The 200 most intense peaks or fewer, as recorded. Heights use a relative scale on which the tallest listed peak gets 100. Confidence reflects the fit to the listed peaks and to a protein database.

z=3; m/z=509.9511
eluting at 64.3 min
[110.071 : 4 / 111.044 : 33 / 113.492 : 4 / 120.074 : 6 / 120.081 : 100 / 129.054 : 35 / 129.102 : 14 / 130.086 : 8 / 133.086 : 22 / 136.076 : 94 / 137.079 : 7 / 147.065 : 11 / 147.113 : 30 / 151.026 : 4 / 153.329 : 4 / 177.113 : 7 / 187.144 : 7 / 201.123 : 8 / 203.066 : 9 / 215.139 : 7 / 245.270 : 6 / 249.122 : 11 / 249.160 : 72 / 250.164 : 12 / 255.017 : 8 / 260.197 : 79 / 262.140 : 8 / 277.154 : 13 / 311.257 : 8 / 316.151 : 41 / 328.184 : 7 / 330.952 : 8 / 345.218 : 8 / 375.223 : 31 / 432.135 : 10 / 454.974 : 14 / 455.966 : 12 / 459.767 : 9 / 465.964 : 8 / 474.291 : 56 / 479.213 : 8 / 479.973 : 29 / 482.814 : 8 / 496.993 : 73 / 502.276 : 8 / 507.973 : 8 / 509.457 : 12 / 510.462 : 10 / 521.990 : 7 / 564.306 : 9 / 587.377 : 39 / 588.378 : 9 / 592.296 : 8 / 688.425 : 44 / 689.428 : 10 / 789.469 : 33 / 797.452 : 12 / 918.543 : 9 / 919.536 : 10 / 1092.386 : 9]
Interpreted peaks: 147.113 = y1 +K, 260.197 = y2 +L, 375.223 = y3 +D, 474.291 = y4 +V, 587.377 = y5 +L, 688.425 = y6 +T, 789.469 = y7 +T, 277.154 = b2 +YL, 479.213 = b4 +SD, 592.296 = b5 +L, 129.102 = y1-H2O, 130.086 = y1-NH3, 459.767 = y8-H2O²⁺, 249.160 = a2, 564.306 = a5, 187.144 = internal TL-CO, 201.123 = internal LS, 203.066 = internal SD, 215.139 = internal TL, 249.122 = internal FT, 316.151 = internal LSD, 328.184 = internal LVD, 120.081 = imm(F), 136.076 = imm(Y), 137.079 = imm(Y) 13C, 250.164 = a2 13C, 588.378 = y5 13C, 689.428 = y6 13C
Suggested sequence: YLSDLFTTLVDLK 99%
Molecular formula: C72H114N14O22
Precursor mass error: +5.4 ppm
Intensity explained: 65%
Bond coverage: 10 of 12
Measured neutral mass: 1526.831 Da

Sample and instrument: Sample organism: Homo sapiens. Enzyme: trypsin. Spectra were acquired by HCD fragmentation.